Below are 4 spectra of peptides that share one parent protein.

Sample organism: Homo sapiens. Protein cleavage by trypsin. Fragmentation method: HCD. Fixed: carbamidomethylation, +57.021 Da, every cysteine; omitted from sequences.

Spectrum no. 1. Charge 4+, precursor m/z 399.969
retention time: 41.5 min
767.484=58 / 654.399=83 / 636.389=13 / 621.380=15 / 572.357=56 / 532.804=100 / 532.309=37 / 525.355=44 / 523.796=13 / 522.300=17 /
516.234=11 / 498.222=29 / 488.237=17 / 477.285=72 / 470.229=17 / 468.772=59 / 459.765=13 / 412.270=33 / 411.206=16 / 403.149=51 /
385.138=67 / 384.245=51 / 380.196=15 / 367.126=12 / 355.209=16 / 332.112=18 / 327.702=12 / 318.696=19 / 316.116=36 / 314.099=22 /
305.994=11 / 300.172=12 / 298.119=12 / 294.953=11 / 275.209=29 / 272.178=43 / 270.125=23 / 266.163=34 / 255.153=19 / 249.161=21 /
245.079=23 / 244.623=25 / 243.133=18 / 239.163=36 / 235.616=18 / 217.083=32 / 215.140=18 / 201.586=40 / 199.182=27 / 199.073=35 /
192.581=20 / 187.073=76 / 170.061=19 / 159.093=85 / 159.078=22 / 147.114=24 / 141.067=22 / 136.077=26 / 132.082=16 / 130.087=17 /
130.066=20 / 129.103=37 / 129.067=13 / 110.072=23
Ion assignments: 147.11 y1 +K | 275.21 y2 +K | 412.27 y3 +H | 525.36 y4 +I | 654.40 y5 +E | 327.70 y5^2+ | 767.48 y6 +L | 384.25 y6^2+ | 477.29 y7^2+ +W | 187.07 b2 +AD | 316.12 b3 +E | 403.15 b4 +S | 516.23 b5 +I | 129.10 y1-H2O | 130.09 y1-NH3 | 636.39 y5-H2O | 318.70 y5-H2O^2+ | 468.77 y7-NH3^2+ | 532.31 y8-H2O^2+ | 532.80 y8-NH3^2+ | 385.14 b4-H2O | 498.22 b5-H2O | 159.08 a2 | 488.24 a5 | 199.07 ES-H2O internal | 217.08 ES internal | 245.08 DE internal | 266.16 HK internal | 272.18 WL-CO internal | 300.17 WL internal | 314.10 DES-H2O internal | 332.11 DES internal | 380.20 EIH internal | 110.07 imm. H | 159.09 imm. W
Sequence: ADESIQWLEIHKK (prob. 0.99)

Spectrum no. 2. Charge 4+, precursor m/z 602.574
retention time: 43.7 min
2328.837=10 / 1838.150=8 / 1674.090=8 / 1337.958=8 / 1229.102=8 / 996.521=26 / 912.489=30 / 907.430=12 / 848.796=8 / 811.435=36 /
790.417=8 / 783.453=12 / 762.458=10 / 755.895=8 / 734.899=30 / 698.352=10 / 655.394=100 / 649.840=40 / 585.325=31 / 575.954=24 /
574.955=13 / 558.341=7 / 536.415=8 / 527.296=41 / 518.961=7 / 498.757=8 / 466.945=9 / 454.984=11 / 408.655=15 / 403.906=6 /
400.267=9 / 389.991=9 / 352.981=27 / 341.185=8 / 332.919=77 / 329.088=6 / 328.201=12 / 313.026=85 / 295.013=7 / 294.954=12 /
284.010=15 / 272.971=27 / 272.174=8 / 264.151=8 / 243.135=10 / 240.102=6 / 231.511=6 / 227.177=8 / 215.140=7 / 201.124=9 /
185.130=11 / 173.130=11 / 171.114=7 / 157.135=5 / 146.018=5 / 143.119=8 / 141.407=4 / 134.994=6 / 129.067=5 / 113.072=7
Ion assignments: 400.27 y3 +PRK | 558.34 y5 +AS | 655.39 y6 +P | 328.20 y6^2+ | 783.45 y7 +Q | 912.49 y8 +E | 649.84 y12^2+ | 734.90 y14^2+ +GL | 575.95 y16^3+ +EQ | 201.12 b2 +LS | 585.33 b5 +IRD | 811.44 b7 +PE | 996.52 b9 +QG | 498.76 b9^2+ | 790.42 y15-NH3^2+ | 173.13 a2 | 143.12 GL-CO internal | 171.11 GL internal | 215.14 LE-CO internal | 243.14 LE internal
Sequence: LSIRDPEQGLEGSLEQPASPRK (prob. 0.99)

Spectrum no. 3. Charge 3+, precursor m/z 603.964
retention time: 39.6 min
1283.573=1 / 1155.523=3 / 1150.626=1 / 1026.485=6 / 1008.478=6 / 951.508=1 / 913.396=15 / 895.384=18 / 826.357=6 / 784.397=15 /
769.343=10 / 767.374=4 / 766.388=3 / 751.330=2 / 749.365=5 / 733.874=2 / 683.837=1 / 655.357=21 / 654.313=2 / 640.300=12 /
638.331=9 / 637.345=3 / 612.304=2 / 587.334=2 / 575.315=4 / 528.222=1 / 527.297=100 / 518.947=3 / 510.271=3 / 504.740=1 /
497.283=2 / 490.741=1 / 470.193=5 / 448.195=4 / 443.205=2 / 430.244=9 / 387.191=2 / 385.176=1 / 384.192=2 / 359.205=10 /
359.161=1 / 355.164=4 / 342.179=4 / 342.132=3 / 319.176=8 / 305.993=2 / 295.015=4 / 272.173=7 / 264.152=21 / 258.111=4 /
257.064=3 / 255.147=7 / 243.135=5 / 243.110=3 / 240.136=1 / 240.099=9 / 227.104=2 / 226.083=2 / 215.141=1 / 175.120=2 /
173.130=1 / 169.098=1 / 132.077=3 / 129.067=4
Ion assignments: 175.12 y1 +R | 272.17 y2 +P | 359.21 y3 +S | 430.24 y4 +A | 527.30 y5 +P | 264.15 y5^2+ | 655.36 y6 +Q | 784.40 y7 +E | 342.13 b3 +DPE | 470.19 b4 +Q | 640.30 b6 +GL | 769.34 b7 +E | 826.36 b8 +G | 913.40 b9 +S | 1026.49 b10 +L | 1155.52 b11 +E | 1283.57 b12 +Q | 255.15 y2-NH3 | 342.18 y3-NH3 | 510.27 y5-NH3 | 637.35 y6-H2O | 638.33 y6-NH3 | 319.18 y6-H2O^2+ | 766.39 y7-H2O | 767.37 y7-NH3 | 384.19 y7-NH3^2+ | 751.33 b7-H2O | 895.38 b9-H2O | 1008.48 b10-H2O | 612.30 a6 | 169.10 PA internal | 215.14 LE-CO internal | 227.10 PE internal | 240.10 EQ-H2O internal | 243.14 LE internal | 258.11 EQ internal | 355.16 PEQ internal | 387.19 LEGS internal | 654.31 PEQGLE internal
Sequence: DPEQGLEGSLEQPASPR (prob. 0.99)

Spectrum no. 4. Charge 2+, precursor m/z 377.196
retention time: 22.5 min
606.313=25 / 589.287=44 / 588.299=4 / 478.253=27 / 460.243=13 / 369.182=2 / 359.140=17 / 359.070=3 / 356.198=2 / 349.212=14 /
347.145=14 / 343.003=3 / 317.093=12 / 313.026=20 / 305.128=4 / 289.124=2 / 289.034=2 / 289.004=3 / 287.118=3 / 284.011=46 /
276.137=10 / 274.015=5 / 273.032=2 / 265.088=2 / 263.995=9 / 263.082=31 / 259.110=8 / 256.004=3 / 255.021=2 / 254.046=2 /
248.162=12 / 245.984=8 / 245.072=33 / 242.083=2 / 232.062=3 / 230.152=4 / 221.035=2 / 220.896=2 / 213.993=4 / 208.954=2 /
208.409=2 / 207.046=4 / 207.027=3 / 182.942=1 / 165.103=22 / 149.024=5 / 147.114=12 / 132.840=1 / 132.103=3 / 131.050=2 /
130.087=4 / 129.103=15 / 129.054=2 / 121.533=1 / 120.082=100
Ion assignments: 147.11 y1 +K | 248.16 y2 +T | 349.21 y3 +T | 478.25 y4 +E | 606.31 y5 +Q | 276.14 b2 +FQ | 129.10 y1-H2O | 130.09 y1-NH3 | 230.15 y2-H2O | 460.24 y4-H2O | 588.30 y5-H2O | 589.29 y5-NH3 | 259.11 b2-NH3 | 120.08 imm. F
Sequence: FQETTK (prob. 0.99)

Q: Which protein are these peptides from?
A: Protein FAM161B (FAM161B, Q96MY7).

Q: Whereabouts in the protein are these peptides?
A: ADESIQWLEIHKK (476-488), FQETTK (603-608), LSIRDPEQGLEGSLEQPASPRK (609-630), DPEQGLEGSLEQPASPR (613-629).

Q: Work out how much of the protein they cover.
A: The protein has 647 residues and they cover 41 of them (6%).